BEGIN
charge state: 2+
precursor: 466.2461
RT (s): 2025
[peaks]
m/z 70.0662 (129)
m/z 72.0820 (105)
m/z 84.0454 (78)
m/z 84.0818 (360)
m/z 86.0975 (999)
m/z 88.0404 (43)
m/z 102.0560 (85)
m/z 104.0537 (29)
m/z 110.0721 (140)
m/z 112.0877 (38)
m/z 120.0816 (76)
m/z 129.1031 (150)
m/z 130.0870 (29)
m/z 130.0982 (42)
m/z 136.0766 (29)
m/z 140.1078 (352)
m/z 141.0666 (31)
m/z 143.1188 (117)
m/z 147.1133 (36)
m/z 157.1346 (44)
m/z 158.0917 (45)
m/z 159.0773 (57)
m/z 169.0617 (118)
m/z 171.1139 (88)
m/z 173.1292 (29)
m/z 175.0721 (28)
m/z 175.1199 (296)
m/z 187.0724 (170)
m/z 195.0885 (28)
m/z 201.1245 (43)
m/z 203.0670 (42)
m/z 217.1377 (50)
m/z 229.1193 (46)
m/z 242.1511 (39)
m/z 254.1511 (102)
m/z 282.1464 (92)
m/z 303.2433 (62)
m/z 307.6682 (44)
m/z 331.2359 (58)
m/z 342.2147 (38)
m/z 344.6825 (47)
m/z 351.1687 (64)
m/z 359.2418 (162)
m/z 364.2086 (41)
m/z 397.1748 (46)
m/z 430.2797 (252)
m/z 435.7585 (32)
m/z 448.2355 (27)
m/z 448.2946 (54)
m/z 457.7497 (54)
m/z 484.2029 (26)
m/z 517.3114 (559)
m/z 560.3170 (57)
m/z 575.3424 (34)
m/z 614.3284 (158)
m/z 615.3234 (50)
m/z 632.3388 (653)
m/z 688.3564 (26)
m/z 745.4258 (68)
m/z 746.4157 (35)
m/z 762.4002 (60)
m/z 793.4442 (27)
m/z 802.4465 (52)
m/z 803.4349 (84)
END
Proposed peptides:
1. EGLDSAK[Propionyl]R	probable
Calculated mass: 930.4771 Da
Error: +0.6 ppm
Cleavages seen: 7 of 7
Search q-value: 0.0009
Organism: Homo sapiens
Order not fixed by the main ion series: none
What each peak is:
y1: 175.1199
y2: 359.2418
y3: 430.2797
y4: 517.3114
y5: 632.3388
y6: 745.4258
y7: 802.4465
b2: 187.0724
y1-NH3: 158.0917
y2-NH3: 342.2147
y5-H2O: 614.3284
y5-H2O^2+: 307.6682
y6-H2O^2+: 364.2086
b2-H2O: 169.0617
b3-H2O: 282.1464
b4-H2O: 397.1748
b5-H2O: 484.2029
a1: 102.0560
a2: 159.0773
int. GL-CO: 143.1188
int. GL: 171.1139
int. DS-CO: 175.0721
int. LD-CO: 201.1245
int. DS: 203.0670
int. LD: 229.1193
immonium E-H2O: 84.0454
immonium L/I: 86.0975
immonium D: 88.0404
immonium R-NH3: 112.0877

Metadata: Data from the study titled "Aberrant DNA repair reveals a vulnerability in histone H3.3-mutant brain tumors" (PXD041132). The sample comes from Homo sapiens. Experimental condition: strain: U2OS; material: cells (histone gel bands from total extract). The protease here was trypsin. These are HCD spectra acquired on Q Exactive HF.